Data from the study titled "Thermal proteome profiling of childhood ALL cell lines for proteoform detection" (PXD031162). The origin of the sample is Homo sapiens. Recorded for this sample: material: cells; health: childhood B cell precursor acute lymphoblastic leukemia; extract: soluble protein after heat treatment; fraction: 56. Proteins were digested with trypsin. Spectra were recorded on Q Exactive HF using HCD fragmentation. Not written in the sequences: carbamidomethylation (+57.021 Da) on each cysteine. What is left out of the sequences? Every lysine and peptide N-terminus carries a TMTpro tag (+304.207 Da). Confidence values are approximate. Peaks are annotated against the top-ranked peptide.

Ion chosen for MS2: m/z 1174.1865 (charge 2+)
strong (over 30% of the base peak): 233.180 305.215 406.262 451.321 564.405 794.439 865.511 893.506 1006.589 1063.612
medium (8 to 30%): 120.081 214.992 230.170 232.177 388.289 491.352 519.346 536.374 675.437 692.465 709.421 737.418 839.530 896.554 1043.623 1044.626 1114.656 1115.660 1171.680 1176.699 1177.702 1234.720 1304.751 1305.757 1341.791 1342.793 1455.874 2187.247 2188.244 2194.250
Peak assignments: y1 +K at 451.321 | y2 +L at 564.405 | y3 +Q at 692.465 | y4 +F at 839.530 | y5 +G at 896.554 | y6 +F at 1043.623 | y7 +A at 1114.656 | y8 +G at 1171.680 | y10 +GL at 1341.791 | b1 +T at 406.262 | b2 +I at 519.346 | b3 +W[Dioxidation] at 737.418 | b4 +G at 794.439 | b5 +V at 893.506 | b6 +L at 1006.589 | b7 +G at 1063.612 | b8 +L at 1176.699 | b10 +GA at 1304.751 | y3-NH3 at 675.437 | a2 at 491.352 | a3 at 709.421 | a5 at 865.511 | immonium F at 120.081 | intact tag at 305.215 | y6 M+1 at 1044.626 | y7 M+1 at 1115.660 | b8 M+1 at 1177.702
Shortlist: {"TIW[Dioxidation]GVLGLGAFGFQLK": 0.90}
PTMs: dioxidation on W3; Calculated monoisotopic mass: 2346.3597 Da; Matched intensity: 76%; Protein: 3'(2'),5'-bisphosphate nucleotidase 1 (BPNT1, O95861); Taxon: Homo sapiens; Measured neutral mass: 2346.358 Da